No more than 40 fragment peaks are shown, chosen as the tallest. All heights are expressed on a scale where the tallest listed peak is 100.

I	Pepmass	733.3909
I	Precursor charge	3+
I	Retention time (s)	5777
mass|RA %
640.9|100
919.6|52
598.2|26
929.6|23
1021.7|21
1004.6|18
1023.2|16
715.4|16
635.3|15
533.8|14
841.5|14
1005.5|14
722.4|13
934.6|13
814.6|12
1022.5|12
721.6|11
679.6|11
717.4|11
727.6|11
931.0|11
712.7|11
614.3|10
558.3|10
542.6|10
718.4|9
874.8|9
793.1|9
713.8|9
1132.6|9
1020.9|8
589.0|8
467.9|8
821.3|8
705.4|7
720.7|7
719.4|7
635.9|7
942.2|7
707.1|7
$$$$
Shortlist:
1) (+229.16)-SWVLVDHQYNIYLYR [near certain]
Formula: C102[13C]4H153N24[15N]O26
Calculated monoisotopic mass: 2197.1523 Da
Matched intensity: 37%
From protein: Tubulin--tyrosine ligase (TTL, Q8NG68)
Residues: 203-217
Organism: Homo sapiens
Residues the ladder does not order: S1-L4, N10-I11, Y14-R15
Fragment matches:
m/z 598.2: b8++
m/z 929.6: b6
m/z 1004.6: y7
m/z 715.4: b4
m/z 635.3: y9++
m/z 533.8: b7++
m/z 841.5: y6
m/z 1005.5: y7 iso1
m/z 814.6: b5
m/z 679.6: b9++
m/z 931.0: b13++
m/z 614.3: y4
m/z 874.8: b12++
m/z 793.1: b11++
m/z 1132.6: y8
m/z 589.0: b8-H2O++

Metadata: The sample was sourced from Homo sapiens. Recorded for this sample: material: cells; health: high grade serous ovarian cancer; extract: acetyl-lysine peptide enrichment (acetylome); multiplexed conditions: cell line pairs (platinum-sensitive and resistant), carboplatin 8 h, 24 h or vehicle, plus bridge channel. The digestion used trypsin. Fragmentation: CID; instrument: Orbitrap Fusion. Fragment tolerance: 0.5 m/z.